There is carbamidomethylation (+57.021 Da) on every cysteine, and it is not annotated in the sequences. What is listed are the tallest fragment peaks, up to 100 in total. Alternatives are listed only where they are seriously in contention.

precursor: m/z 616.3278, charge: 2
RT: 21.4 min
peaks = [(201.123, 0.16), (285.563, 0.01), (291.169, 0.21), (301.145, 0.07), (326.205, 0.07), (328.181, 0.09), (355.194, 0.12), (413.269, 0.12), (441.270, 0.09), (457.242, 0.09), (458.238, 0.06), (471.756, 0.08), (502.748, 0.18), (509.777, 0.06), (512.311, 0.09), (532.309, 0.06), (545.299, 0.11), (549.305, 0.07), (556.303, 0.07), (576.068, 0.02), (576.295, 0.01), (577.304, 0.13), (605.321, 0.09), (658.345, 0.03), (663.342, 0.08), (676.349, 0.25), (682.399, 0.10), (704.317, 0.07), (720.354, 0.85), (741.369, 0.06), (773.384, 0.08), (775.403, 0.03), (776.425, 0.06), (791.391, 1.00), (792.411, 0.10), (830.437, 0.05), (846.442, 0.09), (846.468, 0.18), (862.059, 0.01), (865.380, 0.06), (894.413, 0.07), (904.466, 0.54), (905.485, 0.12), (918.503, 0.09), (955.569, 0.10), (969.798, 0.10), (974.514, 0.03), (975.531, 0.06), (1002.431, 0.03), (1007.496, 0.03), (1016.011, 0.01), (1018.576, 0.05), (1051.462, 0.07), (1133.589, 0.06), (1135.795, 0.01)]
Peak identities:
291.169	y3
605.321	y6
720.354	y7
791.391	y8
904.466	y9
328.181	b3
441.270	b4
512.311	b5
741.369	b7
773.384	y8-H2O
201.123	int(SI)
Top hit: VDILADNSISGK (high, 99%)
Modified residues: none | Elemental formula: C52H90N14O20 | Error: -3.7 ppm | Explained intensity: 50% | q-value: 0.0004 | Observed mass: 1230.641 Da

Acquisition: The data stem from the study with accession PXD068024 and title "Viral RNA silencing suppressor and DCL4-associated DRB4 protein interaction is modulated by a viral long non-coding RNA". Origin (species): Nicotiana benthamiana. Conditions of this sample: material: leaf; treatment: TurboID-EYFP-p14 (bait); extract: streptavidin enrichment of biotinylated proteins; dose: 200 µM biotin; time: 40 h post-infiltration plus 6 h biotin; method: timsTOF Pro 2, DDA. Proteolytic enzyme: trypsin.